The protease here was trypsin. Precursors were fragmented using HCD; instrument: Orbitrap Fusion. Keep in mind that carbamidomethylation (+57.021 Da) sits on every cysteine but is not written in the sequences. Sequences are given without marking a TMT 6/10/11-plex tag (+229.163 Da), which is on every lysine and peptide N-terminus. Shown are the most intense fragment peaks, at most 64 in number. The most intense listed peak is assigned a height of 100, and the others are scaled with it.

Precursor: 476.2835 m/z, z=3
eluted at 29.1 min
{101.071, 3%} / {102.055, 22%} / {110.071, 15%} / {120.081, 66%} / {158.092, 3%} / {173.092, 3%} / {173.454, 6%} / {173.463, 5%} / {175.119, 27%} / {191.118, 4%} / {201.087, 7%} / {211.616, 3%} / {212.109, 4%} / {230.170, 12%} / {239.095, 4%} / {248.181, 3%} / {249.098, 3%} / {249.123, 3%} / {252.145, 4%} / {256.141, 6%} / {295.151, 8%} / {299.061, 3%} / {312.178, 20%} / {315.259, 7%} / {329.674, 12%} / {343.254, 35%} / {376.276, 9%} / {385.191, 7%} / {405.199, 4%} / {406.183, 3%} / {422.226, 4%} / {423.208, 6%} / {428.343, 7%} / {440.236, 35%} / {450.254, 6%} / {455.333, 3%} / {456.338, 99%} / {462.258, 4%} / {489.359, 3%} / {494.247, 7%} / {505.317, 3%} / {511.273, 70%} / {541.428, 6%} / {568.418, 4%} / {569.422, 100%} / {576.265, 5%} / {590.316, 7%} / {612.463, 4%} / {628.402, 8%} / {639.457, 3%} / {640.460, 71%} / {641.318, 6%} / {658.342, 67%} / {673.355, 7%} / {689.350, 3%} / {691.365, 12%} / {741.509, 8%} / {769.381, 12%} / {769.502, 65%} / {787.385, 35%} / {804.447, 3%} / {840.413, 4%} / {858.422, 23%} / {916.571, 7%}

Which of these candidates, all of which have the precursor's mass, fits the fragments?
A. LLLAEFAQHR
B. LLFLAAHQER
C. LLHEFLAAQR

Choose A, LLLAEFAQHR. Matched b and y ion counts: 15 for A, 3 for B and 3 for C.

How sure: very high
Explained peaks: 101.071 (immonium Q), 102.055 (immonium E), 110.071 (immonium H), 120.081 (immonium F), 158.092 (y1-NH3), 173.092 (internal-AE-CO), 175.119 (y1), 201.087 (internal-AE), 212.109 (y3-NH3++), 230.170 (cleaved tag), 256.141 (y4++), 295.151 (y2-NH3), 312.178 (y2), 315.259 (a1), 329.674 (y5++), 343.254 (b1), 385.191 (y6-H2O++), 422.226 (y3-H2O), 423.208 (y3-NH3), 428.343 (a2), 440.236 (y3), 456.338 (b2), 494.247 (y4-NH3), 511.273 (y4), 541.428 (a3), 569.422 (b3), 612.463 (a4), 640.460 (b4), 641.318 (y5-NH3), 658.342 (y5), 741.509 (a5), 769.381 (y6-H2O), 769.502 (b5), 787.385 (y6), 840.413 (y7-H2O), 858.422 (y7), 916.571 (b6)